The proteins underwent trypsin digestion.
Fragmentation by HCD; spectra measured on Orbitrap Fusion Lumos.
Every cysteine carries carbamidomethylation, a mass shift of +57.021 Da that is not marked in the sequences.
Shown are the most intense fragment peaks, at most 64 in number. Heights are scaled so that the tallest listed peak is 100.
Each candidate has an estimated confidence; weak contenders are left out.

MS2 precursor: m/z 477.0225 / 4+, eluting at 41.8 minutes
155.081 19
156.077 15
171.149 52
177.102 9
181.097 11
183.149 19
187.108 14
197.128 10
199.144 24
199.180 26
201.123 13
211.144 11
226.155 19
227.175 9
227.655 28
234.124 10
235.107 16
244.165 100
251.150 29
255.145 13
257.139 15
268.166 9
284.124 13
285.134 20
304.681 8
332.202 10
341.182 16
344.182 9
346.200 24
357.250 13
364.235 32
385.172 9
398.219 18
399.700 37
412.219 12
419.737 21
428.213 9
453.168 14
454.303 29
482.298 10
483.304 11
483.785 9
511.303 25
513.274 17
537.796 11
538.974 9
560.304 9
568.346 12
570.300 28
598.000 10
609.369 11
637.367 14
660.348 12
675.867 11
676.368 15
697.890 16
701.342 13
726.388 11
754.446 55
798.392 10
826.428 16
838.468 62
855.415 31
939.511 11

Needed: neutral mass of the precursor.
The calculation (m/z − 1.00728) × 4 returns 1904.061 Da.

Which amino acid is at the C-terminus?
The residue is lysine (K).

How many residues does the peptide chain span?
17 amino acid residues.

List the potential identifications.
{"LLHFPM[Oxidation]ALKPGETPLPK": "90%", "LLHFP[Oxidation]MALKPGETPLPK": "10%"}
These differ only in where the modification sits.

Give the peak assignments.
{"244.165": "y2 +PK", "357.250": "y3 +L", "454.303": "y4 +P", "227.655": "y4(2+)", "838.468": "y8", "419.737": "y8(2+)", "483.785": "y9(2+) +K", "697.890": "y13(2+)", "560.304": "y15(3+) +HF", "598.000": "y16(3+) +L", "227.175": "b2 +LL", "364.235": "b3 +H", "511.303": "b4 +F", "304.681": "b5(2+) +P", "826.428": "b7 +M[Oxidation]A", "939.511": "b8 +L", "675.867": "b12(2+)", "726.388": "b13(2+) +T", "226.155": "y2-18", "199.180": "a2", "483.304": "a4", "284.124": "int. PGE", "385.172": "int. PGET", "398.219": "int. LHF", "412.219": "int. KPGE", "676.368": "b12(2+) isotope"}

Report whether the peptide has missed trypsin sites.
No, none.

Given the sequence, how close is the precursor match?
Theory gives m/z 477.0221; the error is then +0.8 ppm.

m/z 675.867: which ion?
m/z 675.867 corresponds to b12(2+), i.e. the first 12 residues (LLHFPMALKPGE), charge 2+.